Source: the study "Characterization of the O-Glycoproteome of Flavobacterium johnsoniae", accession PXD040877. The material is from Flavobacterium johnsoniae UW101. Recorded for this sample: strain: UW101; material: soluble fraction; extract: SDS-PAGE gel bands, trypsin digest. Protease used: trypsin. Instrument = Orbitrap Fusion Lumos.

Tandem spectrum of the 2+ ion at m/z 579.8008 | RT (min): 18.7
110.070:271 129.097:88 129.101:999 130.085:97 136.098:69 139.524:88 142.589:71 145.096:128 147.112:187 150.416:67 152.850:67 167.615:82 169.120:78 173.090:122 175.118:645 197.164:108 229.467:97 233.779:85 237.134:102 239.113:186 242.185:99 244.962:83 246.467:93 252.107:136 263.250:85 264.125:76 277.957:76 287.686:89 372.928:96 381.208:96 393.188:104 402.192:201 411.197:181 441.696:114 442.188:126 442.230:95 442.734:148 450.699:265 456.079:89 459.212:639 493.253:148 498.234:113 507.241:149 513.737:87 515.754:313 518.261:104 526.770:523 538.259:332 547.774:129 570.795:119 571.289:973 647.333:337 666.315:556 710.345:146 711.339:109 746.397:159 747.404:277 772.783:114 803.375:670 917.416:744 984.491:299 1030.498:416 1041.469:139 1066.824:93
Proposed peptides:
1. KLNHQFTDR 99%
Molecular formula: C50H79N17O15
Matched intensity: 51%
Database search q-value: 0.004
Taxon: Flavobacterium johnsoniae
Stretches of unproven order: F6-D8
Fragment ions:
110.070: Imm-H
175.118: y1
242.185: b2
252.107: internal-NH
393.188: y6-H2O^2
402.192: y6^2
450.699: y7-NH3^2
459.212: y7^2
507.241: y8-NH3^2
515.754: y8^2
538.259: y4
570.795: precursor-H2O^2
571.289: precursor-NH3^2
666.315: y5
803.375: y6
917.416: y7
984.491: b8
1030.498: y8